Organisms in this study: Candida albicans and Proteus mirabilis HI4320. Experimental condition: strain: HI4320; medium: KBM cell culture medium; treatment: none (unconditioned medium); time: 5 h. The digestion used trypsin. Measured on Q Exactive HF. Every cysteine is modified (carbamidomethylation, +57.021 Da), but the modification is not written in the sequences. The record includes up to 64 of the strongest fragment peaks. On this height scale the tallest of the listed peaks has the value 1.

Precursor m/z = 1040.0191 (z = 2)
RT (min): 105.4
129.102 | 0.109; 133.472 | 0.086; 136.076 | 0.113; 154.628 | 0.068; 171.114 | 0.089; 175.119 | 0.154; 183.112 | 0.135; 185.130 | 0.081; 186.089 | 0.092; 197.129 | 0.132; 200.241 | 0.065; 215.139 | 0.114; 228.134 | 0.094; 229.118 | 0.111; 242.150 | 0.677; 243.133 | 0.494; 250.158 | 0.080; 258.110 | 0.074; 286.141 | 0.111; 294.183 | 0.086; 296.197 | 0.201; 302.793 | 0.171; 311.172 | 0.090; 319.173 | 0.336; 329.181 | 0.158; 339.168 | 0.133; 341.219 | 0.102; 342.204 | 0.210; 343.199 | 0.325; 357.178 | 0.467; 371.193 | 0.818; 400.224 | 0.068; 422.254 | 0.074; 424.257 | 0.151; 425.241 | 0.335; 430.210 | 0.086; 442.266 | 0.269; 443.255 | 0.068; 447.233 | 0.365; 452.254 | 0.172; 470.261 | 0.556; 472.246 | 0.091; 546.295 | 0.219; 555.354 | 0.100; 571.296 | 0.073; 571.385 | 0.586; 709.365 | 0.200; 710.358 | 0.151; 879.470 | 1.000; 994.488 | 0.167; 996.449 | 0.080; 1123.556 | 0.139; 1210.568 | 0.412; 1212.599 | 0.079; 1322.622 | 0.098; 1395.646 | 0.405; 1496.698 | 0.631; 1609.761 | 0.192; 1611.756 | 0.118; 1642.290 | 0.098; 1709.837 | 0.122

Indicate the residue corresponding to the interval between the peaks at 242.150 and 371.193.
The distance between the peaks is 129.043, which fits the residue mass of glutamate (E), 129.043.

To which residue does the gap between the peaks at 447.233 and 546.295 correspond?
Delta = 99.062; match: valine (V) (residue mass 99.068).

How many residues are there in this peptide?
A total of 20 residues.

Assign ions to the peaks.
175.119: y1 +R | 319.173: y3 +GS | 447.233: y4 +Q | 546.295: y5 +V | 709.365: y6 +Y | 879.470: y8 +GL | 994.488: y9 +N[+0.9840] | 1210.568: y11 +SE | 1395.646: y13 +GQ | 1496.698: y14 +T | 242.150: b3 +GAI | 371.193: b4 +E | 470.261: b5 +V | 430.210: y4-NH3 | 452.254: b5-H2O | 343.199: a4 | 442.266: a5 | 171.114: int. GL | 185.130: int. AI | 186.089: int. GQ | 197.129: int. IT-H2O | 215.139: int. IT | 228.134: int. VQ | 229.118: int. EV | 243.133: int. IE | 286.141: int. N[+0.9840]GL | 342.204: int. IEV | 136.076: Imm-Y

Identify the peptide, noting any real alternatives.
GAIEVITGQSEN[+0.9840]GLYVQGSR
Confidence in the match: high, 99%

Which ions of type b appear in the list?
b3, b4 and b5.

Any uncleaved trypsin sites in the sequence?
It has none.

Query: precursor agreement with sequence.
Taking 1040.0213 as the calculated m/z, the error equals -2.1 ppm.

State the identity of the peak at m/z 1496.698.
The peak at m/z 1496.698 is the ion y14, which here means the last 14 residues (TGQSENGLYVQGSR), charge 1+.